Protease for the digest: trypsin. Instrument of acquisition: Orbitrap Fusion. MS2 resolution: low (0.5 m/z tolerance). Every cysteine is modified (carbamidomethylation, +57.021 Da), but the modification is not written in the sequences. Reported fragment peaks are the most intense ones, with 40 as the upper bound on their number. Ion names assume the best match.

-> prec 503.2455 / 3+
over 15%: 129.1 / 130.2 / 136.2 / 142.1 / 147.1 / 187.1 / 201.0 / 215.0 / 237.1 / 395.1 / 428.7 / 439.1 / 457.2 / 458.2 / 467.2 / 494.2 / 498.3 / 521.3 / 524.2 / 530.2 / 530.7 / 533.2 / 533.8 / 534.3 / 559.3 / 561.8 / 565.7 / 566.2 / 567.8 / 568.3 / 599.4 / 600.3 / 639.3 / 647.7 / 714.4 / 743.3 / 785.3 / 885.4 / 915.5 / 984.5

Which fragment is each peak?
147.1 y1 +K
521.3 y5
915.5 y9
530.2 y11(2+) +GS
565.7 y12(2+) +A
647.7 y13(2+) +Y
215.0 b2 +LT
494.2 b10(2+)
129.1 y1-H2O
187.1 a2
136.2 imm(Y)

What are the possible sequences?
LTYAGSHDAAGM(+15.99)AVK
How sure: 99%

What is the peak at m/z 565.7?
m/z 565.7 is due to y12(2+), that is, the last 12 residues (AGSHDAAGMAVK), charge 2+.

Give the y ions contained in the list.
y1, y5, y9, y11, y12 and y13.